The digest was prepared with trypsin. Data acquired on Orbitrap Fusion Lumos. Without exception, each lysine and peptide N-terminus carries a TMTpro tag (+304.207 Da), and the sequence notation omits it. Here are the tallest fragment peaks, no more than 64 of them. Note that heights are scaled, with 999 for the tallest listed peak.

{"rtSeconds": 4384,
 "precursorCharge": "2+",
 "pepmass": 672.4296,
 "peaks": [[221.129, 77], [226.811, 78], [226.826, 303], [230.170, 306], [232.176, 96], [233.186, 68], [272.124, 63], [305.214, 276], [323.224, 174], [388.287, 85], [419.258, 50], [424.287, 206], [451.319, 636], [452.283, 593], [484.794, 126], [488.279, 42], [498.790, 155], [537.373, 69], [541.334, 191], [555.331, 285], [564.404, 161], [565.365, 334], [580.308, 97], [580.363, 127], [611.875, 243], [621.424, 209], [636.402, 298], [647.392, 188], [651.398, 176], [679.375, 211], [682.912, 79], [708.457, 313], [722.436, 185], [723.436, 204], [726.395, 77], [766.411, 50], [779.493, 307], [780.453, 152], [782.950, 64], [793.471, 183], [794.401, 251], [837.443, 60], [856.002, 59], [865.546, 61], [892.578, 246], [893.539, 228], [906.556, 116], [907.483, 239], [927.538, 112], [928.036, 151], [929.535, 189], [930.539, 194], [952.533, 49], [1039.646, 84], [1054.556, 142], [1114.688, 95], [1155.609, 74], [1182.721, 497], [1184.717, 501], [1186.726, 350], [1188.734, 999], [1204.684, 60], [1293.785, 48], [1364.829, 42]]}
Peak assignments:
451.319,y1 +K
564.404,y2 +L
621.424,y3 +G
708.457,y4 +S
779.493,y5 +A
892.578,y6 +L
452.283,b1 +F
565.365,b2 +L
636.402,b3 +A
723.436,b4 +S
780.453,b5 +G
893.539,b6 +L
424.287,a1
537.373,a2
865.546,a6
305.214,intact tag
Assignment: FLASGLK (confident, 99%)
Molecular formula: C51[13C]14H108N10[15N]4O15 | Error: -1.7 ppm | Cleavages seen: 6 of 6 | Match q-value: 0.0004 | Order not shown by the fragments: none